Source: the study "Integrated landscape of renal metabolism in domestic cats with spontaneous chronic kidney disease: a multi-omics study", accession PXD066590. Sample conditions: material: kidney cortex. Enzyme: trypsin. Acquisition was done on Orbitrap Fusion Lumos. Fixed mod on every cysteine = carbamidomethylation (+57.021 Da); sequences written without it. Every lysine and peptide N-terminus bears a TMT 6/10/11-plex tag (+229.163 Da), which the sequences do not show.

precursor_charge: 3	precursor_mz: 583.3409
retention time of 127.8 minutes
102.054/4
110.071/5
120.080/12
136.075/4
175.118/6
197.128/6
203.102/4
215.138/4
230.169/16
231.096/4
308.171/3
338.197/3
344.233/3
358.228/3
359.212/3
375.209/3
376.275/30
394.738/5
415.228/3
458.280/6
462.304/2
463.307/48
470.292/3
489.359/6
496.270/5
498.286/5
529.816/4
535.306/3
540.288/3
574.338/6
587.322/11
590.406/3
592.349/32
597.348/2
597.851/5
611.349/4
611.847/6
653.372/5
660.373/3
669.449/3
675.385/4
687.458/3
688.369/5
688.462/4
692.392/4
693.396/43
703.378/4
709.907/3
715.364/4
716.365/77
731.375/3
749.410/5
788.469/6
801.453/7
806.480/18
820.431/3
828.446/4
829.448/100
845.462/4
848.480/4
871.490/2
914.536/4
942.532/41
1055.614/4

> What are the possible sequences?
EVEELILTESK (confidence 0.99)

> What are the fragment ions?
829.448: b5; 716.365: b4; 463.307: y2; 693.396: y4; 942.532: b6; 592.349: y3; 376.275: y1; 806.480: y5; 230.169: intact tag; 587.322: b3; 801.453: a5; 197.128: internal-LT-H2O; 458.280: b2; 788.469: y5-H2O; 574.338: y3-H2O; 688.369: a4; 394.738: y5-H2O++; 102.054: immonium E; 203.102: internal-TE-CO; 675.385: y4-H2O; 215.138: internal-LT; 1055.614: b7; 231.096: internal-TE; 914.536: a6; 338.197: y4-H2O++; 359.212: b1

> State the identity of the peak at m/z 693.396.
The ion at m/z 693.396 is y4, corresponding to the last 4 residues (TESK), charge 1+.